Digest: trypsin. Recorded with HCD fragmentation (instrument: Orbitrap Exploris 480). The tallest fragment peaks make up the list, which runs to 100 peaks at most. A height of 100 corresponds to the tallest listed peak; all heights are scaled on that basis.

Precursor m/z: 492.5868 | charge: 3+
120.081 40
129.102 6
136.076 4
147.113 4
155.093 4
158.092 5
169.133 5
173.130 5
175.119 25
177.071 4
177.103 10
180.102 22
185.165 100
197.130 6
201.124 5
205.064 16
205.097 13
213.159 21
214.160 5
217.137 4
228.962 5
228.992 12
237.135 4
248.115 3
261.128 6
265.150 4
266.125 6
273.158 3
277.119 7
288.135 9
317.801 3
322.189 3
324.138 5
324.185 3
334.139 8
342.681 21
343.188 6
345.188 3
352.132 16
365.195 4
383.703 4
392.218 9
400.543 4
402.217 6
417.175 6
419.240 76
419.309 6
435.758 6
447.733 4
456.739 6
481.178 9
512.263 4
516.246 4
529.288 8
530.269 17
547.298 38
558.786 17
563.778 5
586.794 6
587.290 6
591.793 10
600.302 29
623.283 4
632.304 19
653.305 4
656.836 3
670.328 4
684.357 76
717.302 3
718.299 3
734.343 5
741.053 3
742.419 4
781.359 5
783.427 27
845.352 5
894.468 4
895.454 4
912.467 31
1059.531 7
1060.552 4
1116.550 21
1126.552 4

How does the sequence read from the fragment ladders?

The precursor appears at m/z 492.5868 with charge 3+; its neutral mass is 1474.739 Da.

The y series goes from the C-terminus, and its starting value is water plus a proton (19.018):
y1 175.119: +156.101 = R
y2 322.189: +147.070 = F
y3 419.240: +97.051 = P
y4 547.298: +128.058 = Q
y5 684.357: +137.059 = H
y6 783.427: +99.070 = V
y7 912.467: +129.040 = E
y8 1059.531: +147.064 = F
y9 1116.550: +57.019 = G
Interval from the last y ion to the full peptide (MH+): 359.20 = a stretch of undetermined residues

What the steps support is <gap 359.20>GFEVHQPFR; they leave the rest open.

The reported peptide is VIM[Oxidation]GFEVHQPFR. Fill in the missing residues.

359.20 Da is VIM[Oxidation], whose residues add up to 359.188.
Its calculated mass is 1474.739 Da, and the precursor gives 1474.739.

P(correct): 0.99
Peaks accounted for: a2 = 185.165, y3 = 419.240, y5 = 684.357, immonium F = 120.081, y4 = 547.298, y7 = 912.467, y10-CH4SO++ = 600.302, y6 = 783.427, y1 = 175.119, y5++ = 342.681, b2 = 213.159, y9 = 1116.550, y10++ = 632.304, y8++ = 530.269, y9++ = 558.786, internal M[Oxidation]G = 205.064, internal M[Oxidation]GF = 352.132, internal GF = 205.097, internal GF-CO = 177.103, internal M[Oxidation]GFE = 481.178, y6++ = 392.218, internal GFE = 334.139, y4-H2O = 529.288, y8 = 1059.531, internal FE = 277.119, internal IM[Oxidation] = 261.128, y7++ = 456.739, y3-NH3 = 402.217, internal HQ = 266.125, y1-NH3 = 158.092, internal VHQ = 365.195, internal M[Oxidation]G-CO = 177.071, y7-NH3 = 895.454, y10-H2O++ = 623.283, y7-H2O++ = 447.733, y6-NH3++ = 383.703, y7-H2O = 894.468, internal VH = 237.135, y2 = 322.189